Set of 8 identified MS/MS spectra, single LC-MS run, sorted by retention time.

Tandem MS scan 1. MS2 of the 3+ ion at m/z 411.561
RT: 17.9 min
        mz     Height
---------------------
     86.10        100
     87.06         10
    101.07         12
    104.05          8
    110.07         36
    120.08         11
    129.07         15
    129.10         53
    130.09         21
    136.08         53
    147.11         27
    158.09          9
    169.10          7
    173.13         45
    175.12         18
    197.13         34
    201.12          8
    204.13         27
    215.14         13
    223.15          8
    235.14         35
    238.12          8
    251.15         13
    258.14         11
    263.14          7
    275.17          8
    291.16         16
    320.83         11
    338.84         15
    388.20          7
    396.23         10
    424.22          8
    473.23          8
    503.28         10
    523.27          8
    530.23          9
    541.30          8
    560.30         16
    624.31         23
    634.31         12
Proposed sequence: EIAQHLHISGK - firm, 99%
PTMs: none | Explained intensity: 45% | Residues the ladder does not order: E1-Q4, H5-L6, H7-I8
Fragment assignments: 86.10: Imm-L/I; 101.07: Imm-Q; 110.07: Imm-H; 129.10: y1-H2O; 130.09: y1-NH3; 147.11: y1; 204.13: y2; 215.14: a2; 258.14: int ISG; 291.16: y3; 396.23: y7^2; 424.22: b4-H2O; 541.30: y5

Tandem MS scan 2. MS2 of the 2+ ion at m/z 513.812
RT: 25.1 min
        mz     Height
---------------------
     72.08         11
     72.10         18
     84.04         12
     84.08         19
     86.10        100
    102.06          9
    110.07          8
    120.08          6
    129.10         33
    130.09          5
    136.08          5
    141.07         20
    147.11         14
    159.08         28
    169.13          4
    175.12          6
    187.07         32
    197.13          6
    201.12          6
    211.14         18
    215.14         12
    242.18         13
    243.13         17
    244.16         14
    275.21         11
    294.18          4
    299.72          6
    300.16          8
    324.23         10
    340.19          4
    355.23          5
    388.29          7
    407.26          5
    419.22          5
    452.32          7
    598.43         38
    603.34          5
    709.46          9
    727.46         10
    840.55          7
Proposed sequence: GEIEPLLKK - firm, 99%
PTMs: none | Explained intensity: 76% | Residues the ladder does not order: G1-E2, P5-L6
Fragment assignments: 84.04: Imm-E-H2O; 84.08: Imm-K-NH3; 86.10: Imm-L/I; 102.06: Imm-E; 129.10: y1-H2O; 130.09: y1-NH3; 147.11: y1; 159.08: a2; 187.07: b2; 211.14: int PL; 215.14: int EI-CO; 242.18: int LK; 243.13: int EI; 275.21: y2; 299.72: y5^2; 300.16: b3; 324.23: int PLL; 340.19: int IEP; 355.23: y6-H2O^2; 388.29: y3; 452.32: int PLLK; 598.43: y5; 709.46: y6-H2O; 840.55: y7

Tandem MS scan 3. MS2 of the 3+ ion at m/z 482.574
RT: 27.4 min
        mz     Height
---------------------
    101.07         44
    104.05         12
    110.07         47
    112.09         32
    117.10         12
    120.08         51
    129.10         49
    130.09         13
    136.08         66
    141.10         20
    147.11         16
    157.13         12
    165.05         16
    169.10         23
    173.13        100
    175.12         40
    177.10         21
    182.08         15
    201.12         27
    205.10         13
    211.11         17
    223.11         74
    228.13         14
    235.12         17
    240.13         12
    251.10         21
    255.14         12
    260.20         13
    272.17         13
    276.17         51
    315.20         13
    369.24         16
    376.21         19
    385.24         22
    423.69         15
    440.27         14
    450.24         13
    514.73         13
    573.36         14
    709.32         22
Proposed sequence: TVTVQAHGSDAFGR - good, 90%
PTMs: none | Explained intensity: 39% | Residues the ladder does not order: T1-V2, T3-A6, G8-D10, A11-G13
Fragment assignments: 101.07: Imm-Q; 110.07: Imm-H; 112.09: Imm-R-NH3; 120.08: Imm-F; 173.13: a2; 175.12: y1; 201.12: b2; 423.69: y8^2; 450.24: y4; 514.73: y10-NH3^2; 709.32: y7

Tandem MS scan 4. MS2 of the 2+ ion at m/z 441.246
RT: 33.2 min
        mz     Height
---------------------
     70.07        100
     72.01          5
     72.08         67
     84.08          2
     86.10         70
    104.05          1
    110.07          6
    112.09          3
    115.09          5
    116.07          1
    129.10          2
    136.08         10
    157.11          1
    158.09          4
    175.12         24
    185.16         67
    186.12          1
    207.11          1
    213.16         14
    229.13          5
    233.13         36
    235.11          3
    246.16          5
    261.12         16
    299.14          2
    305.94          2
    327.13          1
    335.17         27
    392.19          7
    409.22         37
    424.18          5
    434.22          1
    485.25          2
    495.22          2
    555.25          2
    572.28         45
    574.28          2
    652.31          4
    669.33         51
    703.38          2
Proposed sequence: VLPYYAR - firm, 99%
PTMs: none | Explained intensity: 95% | Residues the ladder does not order: V1-L2
Fragment assignments: 70.07: Imm-P; 72.08: Imm-V; 86.10: Imm-L/I; 112.09: Imm-R-NH3; 136.08: Imm-Y; 157.11: y1-H2O; 158.09: y1-NH3; 175.12: y1; 185.16: a2; 207.11: int YA-CO; 213.16: b2; 229.13: y2-NH3; 233.13: int PY-CO; 235.11: int YA; 246.16: y2; 261.12: int PY; 299.14: int YY-CO; 327.13: int YY; 335.17: y5^2; 392.19: y3-NH3; 409.22: y3; 424.18: int PYY; 495.22: int PYYA; 555.25: y4-NH3; 572.28: y4; 652.31: y5-NH3; 669.33: y5

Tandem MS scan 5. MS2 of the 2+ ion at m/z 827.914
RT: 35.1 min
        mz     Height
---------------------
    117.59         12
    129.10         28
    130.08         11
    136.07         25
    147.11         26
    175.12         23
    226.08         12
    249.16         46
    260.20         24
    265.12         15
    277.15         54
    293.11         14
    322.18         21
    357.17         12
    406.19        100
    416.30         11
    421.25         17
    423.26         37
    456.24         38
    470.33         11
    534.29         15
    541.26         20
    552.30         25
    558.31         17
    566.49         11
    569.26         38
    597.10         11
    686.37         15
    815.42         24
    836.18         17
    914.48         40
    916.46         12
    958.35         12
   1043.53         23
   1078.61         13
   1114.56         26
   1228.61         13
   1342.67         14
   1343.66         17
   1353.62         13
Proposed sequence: IAQNNAEVEQHVFR - firm, 99%
PTMs: none | Explained intensity: 29% | Residues the ladder does not order: I1-Q3
Fragment assignments: 175.12: y1; 322.18: y2; 357.17: int VEQ; 421.25: y3; 558.31: y4; 686.37: y5; 815.42: y6; 914.48: y7; 1043.53: y8; 1114.56: y9; 1228.61: y10; 1342.67: y11; 1343.66: y11 isotope

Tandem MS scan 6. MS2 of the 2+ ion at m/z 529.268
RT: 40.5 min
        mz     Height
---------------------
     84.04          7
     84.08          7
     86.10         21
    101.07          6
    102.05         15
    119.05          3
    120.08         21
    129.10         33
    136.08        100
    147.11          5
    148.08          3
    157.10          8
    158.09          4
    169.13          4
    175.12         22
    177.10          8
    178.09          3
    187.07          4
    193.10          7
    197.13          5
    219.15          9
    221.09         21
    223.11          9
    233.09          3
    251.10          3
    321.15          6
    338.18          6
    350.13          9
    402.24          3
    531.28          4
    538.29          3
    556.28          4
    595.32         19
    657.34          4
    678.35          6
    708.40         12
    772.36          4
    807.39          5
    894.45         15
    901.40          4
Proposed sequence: YGELGTVYR - firm, 99%
PTMs: none | Explained intensity: 59% | Residues the ladder does not order: Y1-G2, T6-V7
Fragment assignments: 84.04: Imm-E-H2O; 86.10: Imm-L/I; 102.05: Imm-E; 136.08: Imm-Y; 158.09: y1-NH3; 175.12: y1; 187.07: int GE; 193.10: a2; 221.09: b2; 321.15: y2-NH3; 338.18: y2; 350.13: b3; 538.29: y4; 595.32: y5; 708.40: y6
Further peaks fit a co-eluting peptide: GVEDTAFYR/2 at m/z 529.25, with 157.10: b2; 556.28: y4; 657.34: y5; 772.36: y6; 901.40: y7

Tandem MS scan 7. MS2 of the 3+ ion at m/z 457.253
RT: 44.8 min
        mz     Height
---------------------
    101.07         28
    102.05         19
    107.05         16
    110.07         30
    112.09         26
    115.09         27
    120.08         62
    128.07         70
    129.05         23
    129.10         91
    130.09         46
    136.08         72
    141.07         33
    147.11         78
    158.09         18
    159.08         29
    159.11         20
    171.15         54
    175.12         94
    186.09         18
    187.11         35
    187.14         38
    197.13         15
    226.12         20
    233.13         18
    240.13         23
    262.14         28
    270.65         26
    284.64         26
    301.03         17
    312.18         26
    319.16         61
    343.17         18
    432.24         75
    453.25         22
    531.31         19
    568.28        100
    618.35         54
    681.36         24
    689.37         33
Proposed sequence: DARPQIASVLGDK - firm, 99%
PTMs: none | Explained intensity: 50% | Residues the ladder does not order: D1-R3, P4-Q5
Fragment assignments: 101.07: Imm-Q; 112.09: Imm-R-NH3; 129.10: y1-H2O; 130.09: y1-NH3; 147.11: y1; 159.08: a2; 262.14: y2; 284.64: b5^2; 319.16: y3; 343.17: b3; 432.24: y4; 453.25: int ARPQ; 531.31: y5; 568.28: b5; 618.35: y6; 681.36: b6; 689.37: y7

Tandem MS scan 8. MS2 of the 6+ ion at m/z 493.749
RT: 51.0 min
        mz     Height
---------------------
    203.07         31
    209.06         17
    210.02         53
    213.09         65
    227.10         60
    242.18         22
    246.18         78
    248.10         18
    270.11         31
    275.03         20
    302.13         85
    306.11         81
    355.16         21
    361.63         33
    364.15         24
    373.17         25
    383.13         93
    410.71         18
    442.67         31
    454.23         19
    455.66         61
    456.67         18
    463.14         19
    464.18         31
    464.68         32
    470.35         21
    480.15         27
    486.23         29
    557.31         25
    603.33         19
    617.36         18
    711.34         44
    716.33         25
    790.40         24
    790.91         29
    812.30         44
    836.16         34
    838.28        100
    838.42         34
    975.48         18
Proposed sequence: SDVAPEIKPGDTAPDFTLKDQDQKDVK - good, 90%
PTMs: none | Explained intensity: 26% | Residues the ladder does not order: S1-D2, P5-P14, D15-K19, D20-D22, Q23-D25, V26-K27
Fragment assignments: 203.07: b2; 246.18: y2; 270.11: int PGD; 302.13: b3; 355.16: b4-H2O; 364.15: int DFT; 373.17: b4; 617.36: y5; 790.40: y13^2; 790.91: y13^2 isotope; 975.48: y8

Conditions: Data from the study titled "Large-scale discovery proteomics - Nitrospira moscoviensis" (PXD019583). Sample species: Nitrospira moscoviensis. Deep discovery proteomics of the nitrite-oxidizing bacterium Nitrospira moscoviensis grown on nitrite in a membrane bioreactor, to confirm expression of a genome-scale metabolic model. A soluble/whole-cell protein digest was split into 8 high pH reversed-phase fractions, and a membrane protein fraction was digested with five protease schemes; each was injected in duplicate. Recorded for this sample: run type: fraction series; strain: M-1; genome: NZ_CP011801.1; material: cells; medium: NOB mineral salts medium with nitrite; setting: membrane bioreactor, steady state; extract: soluble protein fraction, high pH reversed-phase fractionated; fraction: high pH fraction 3. Digest: trypsin. Instrument of acquisition: Q Exactive.